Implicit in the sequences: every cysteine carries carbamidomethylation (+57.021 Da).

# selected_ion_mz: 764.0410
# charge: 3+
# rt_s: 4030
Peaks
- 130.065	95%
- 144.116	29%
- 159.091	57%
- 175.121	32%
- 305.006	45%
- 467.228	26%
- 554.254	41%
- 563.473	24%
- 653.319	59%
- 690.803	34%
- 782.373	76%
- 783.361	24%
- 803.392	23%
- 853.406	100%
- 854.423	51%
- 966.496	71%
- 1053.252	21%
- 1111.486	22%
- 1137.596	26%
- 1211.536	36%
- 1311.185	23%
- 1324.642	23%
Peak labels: immonium W (159.09), y1 (175.12), y3 (467.23), y4 (554.25), y5 (653.32), y6 (782.37), y7 (853.41), y8 (966.50), b12 (1211.54), b13 (1324.64)
Ranked matches:
#1 ASQHALSGDWTGLLAEVSYER: probable
PTMs: none
Chemical formula: C100H152N28O34
Precursor mass error: -0.6 ppm
Bond coverage: 8 of 20
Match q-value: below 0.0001
Neutral mass: 2289.101 Da
Residues the ladder does not order: A1-G12, Y19-E20

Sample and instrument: Taxonomy: Mycobacterium tuberculosis. The sample: material: cells; medium: Middlebrook 7H9 with OADC; extract: whole-cell lysate, in-gel trypsin digest. The proteins underwent trypsin digestion. The data come from Q Exactive.